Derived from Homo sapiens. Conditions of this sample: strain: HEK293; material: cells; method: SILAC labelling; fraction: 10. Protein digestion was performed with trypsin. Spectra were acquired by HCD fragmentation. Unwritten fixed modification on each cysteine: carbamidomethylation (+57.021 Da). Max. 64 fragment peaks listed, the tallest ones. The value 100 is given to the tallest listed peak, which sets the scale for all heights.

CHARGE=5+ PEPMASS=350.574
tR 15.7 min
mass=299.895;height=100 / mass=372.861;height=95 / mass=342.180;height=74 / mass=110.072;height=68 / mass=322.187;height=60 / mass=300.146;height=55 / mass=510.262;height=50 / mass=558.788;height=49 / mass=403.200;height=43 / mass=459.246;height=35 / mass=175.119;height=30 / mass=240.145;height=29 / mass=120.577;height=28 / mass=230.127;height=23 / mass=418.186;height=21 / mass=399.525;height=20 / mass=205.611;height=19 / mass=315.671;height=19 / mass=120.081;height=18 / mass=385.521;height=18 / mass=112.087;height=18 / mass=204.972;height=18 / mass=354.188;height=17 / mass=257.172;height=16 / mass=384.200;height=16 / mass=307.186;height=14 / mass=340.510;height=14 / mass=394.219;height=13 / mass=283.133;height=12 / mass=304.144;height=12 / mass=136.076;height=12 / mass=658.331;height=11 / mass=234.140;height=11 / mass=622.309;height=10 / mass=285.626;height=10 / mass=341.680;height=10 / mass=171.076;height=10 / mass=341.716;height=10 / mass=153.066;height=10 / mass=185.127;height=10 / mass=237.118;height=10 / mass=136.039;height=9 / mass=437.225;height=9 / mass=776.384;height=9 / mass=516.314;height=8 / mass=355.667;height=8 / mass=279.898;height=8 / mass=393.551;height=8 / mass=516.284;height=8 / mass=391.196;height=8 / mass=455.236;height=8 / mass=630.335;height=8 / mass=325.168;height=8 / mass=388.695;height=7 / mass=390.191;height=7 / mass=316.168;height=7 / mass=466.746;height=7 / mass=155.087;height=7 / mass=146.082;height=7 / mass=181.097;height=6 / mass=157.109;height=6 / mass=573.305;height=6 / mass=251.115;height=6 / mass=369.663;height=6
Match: RM[+15.9949]NTNPSRGPYHFR
Certainty: 0.99
Close rivals: n/a
Intensity explained: 48%
Cleavages seen: 10 of 13
Protein's organism: Homo sapiens
Peak identities: 110.07: imm H, 112.09: imm R-NH3, 120.08: imm F, 136.08: imm Y, 157.11: y1-H2O, 175.12: y1, 230.13: y3^2, 240.15: b2-CH4SO, 251.12: b4-H2O^2, 304.14: b2, 322.19: y2, 340.51: y8^3, 354.19: b3-CH4SO, 372.86: y9^3, 388.70: y6^2, 390.19: a3, 418.19: b3, 455.24: b4-CH4SO, 459.25: y3, 466.75: y7^2, 510.26: y8^2, 558.79: y9^2, 622.31: y4, 658.33: int(PSRGPY), 776.38: y6